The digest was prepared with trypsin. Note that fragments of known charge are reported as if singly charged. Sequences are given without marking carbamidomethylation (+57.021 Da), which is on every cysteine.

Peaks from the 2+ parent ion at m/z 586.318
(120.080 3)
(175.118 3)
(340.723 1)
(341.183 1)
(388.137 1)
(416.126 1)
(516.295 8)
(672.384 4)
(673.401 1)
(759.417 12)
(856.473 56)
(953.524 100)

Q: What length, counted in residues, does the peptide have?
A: 11 residues in total.

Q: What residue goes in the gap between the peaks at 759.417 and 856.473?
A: gap=97.056; residue=proline (P); residue mass=97.053

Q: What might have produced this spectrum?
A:
  FAPPSGVPLMR, probability 0.99

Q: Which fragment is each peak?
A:
120.08  Imm-F
175.12  y1
341.18  internal PSGV
516.30  y4
672.38  y6
759.42  y7
856.47  y8
953.52  y9